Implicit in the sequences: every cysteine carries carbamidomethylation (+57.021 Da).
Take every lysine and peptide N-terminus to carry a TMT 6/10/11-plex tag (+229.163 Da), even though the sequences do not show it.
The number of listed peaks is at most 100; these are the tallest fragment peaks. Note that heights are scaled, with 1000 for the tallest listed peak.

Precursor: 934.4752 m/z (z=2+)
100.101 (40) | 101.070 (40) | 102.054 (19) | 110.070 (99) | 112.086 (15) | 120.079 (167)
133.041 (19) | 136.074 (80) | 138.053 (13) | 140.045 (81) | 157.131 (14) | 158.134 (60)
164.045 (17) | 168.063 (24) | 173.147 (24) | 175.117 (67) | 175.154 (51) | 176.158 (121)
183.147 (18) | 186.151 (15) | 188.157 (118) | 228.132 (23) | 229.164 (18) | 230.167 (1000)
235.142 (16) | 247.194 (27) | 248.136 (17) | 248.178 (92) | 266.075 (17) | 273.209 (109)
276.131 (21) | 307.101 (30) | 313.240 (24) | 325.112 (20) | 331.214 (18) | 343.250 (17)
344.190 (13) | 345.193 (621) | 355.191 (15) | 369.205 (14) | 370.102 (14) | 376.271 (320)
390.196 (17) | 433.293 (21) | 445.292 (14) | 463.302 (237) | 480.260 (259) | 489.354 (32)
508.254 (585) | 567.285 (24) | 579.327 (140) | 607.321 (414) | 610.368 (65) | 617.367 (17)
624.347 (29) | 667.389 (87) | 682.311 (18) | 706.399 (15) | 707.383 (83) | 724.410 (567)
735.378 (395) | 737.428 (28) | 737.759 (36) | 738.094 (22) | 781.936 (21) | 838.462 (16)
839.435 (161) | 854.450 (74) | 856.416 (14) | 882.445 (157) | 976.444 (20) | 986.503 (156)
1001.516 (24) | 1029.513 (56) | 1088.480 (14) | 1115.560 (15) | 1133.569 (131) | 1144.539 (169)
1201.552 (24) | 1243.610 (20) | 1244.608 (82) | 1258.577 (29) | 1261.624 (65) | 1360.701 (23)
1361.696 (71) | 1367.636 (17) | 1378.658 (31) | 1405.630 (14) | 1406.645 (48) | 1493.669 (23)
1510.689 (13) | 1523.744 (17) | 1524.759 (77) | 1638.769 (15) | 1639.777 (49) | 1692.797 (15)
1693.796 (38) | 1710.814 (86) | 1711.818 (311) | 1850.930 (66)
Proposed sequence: DYVQFFDGGFSK (very likely)
PTMs: only the fixed ones
Chemical formula: C83[13C]8H128N16[15N]2O24
Theoretical neutral mass: 1866.9558 Da
Mass error: -10.7 ppm
Intensity explained: 72%
Order not fixed by the main ion series: none
Peak labels: 101.070 Q immonium; 120.079 F immonium; 136.074 Y immonium; 228.132 internal VQ; 230.167 intact tag; 248.136 internal QF-28; 276.131 internal QF; 345.193 b1; 376.271 y1; 445.292 y2-18; 463.302 y2; 480.260 a2; 508.254 b2; 567.285 y8^2; 579.327 a3; 607.321 b3; 610.368 y3; 667.389 y4; 706.399 y5-18; 707.383 y5-17; 724.410 y5; 735.378 b4; 839.435 y6; 854.450 a5; 882.445 b5; 986.503 y7; 1001.516 a6; 1029.513 b6; 1115.560 y8-18; 1133.569 y8; 1144.539 b7; 1201.552 b8; 1243.610 y9-18; 1244.608 y9-17; 1258.577 b9; 1261.624 y9; 1360.701 y10; 1523.744 y11

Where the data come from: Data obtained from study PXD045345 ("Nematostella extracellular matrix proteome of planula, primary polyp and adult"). The sample material stems from Nematostella vectensis. Recorded for this sample: material: decellularized mesoglea (extracellular matrix). Proteolysis was carried out with trypsin. These spectra were measured on Q Exactive.